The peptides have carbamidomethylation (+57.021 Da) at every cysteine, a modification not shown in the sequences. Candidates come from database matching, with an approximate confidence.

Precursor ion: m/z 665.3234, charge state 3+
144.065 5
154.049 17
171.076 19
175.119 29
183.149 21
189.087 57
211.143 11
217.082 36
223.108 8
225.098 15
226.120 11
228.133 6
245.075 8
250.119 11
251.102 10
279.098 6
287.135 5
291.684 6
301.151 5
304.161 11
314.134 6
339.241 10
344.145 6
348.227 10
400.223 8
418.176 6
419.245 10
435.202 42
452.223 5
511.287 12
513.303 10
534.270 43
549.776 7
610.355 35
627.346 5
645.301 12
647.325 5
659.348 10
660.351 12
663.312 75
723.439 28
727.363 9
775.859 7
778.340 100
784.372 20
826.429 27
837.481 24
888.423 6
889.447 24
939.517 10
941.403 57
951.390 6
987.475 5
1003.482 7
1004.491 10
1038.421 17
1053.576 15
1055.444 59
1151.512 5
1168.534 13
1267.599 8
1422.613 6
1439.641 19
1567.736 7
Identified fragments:
175.12  y(1)
304.16  y(2)
941.40  y(7)
1055.44  y(8)
1168.53  y(9)
1267.60  y(10)
1439.64  y(12)
1567.74  y(13)
784.37  y(13)²⁺
889.45  y(15)²⁺
217.08  b(2)
314.13  b(3)
727.36  b(7)
826.43  b(8)
939.52  b(9)
287.14  y(2)-NH3
1038.42  y(8)-NH3
1151.51  y(9)-NH3
1422.61  y(12)-NH3
775.86  y(13)-NH3²⁺
189.09  a(2)
301.15  internal-KGD
339.24  internal-PIK
344.15  internal-DEV
511.29  internal-PIKGD
610.36  internal-PIKGDV
Top candidate: SEPIKGDVLNFDEVM(ox)ER
How sure: very high, 99%
Modified residues: oxidation on M15; Formula: C85H136N22O31S; Theoretical neutral mass: 1992.9463 Da; Mass error: +1.1 ppm; Explained intensity: 45%; Bond coverage: 10 of 16; Order not shown by the fragments: S1-E2, G6-D7, F11-M15

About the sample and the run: Cleavage enzyme: trypsin. Instrument = Q Exactive HF; fragmentation = HCD.